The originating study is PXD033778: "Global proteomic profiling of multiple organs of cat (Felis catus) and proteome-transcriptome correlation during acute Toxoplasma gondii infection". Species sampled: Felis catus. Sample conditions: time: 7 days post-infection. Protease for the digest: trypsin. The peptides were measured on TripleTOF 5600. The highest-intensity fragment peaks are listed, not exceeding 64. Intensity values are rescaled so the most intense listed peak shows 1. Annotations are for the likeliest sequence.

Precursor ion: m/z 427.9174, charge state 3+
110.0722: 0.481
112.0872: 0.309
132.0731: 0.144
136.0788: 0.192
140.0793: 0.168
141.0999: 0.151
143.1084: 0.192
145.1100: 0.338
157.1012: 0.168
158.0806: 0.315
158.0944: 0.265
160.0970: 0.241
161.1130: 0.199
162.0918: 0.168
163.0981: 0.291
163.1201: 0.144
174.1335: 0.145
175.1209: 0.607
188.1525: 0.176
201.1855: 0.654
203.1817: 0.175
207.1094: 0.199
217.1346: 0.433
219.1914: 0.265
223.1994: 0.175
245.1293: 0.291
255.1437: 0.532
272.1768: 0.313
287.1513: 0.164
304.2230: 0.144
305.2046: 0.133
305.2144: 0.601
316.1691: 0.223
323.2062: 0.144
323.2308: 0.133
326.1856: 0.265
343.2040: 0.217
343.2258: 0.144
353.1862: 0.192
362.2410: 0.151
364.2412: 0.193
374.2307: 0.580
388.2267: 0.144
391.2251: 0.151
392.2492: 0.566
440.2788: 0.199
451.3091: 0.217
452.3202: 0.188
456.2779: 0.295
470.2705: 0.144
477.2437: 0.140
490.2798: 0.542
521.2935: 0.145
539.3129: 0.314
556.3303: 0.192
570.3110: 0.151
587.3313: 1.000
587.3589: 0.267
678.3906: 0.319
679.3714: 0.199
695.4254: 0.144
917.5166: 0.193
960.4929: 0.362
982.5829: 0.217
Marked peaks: 175.1209: y1 +R, 272.1768: y2 +P, 343.2040: y3 +A, 490.2798: y4 +F, 587.3313: y5 +P, 392.2492: b1 +(itraq8)-S, 539.3129: b2 +F, 695.4254: b3 +R, 470.2705: b5²⁺ +PF, 158.0944: y1-NH3, 255.1437: y2-NH3, 326.1856: y3-NH3, 570.3110: y5-NH3, 521.2935: b2-H2O, 678.3906: b3-NH3, 388.2267: b4-NH3²⁺, 316.1691: PFA internal, 112.0872: R-NH3 immonium, 305.2144: intact tag
Peptide: (itraq8)-SFRPFAPR
Assignment confidence: secure
Mods: an iTRAQ 8-plex tag on the N-terminus
Molecular formula: C53[13C]7H92N17[15N]O13
Theoretical neutral mass: 1280.7296 Da
Error: +0.6 ppm
Bond coverage: 7 of 7
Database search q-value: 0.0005
Protein match: Lipopolysaccharide-binding protein (LBP, A0ABI8A2Q5)
Protein's organism: Felis catus
Order not fixed by the main ion series: none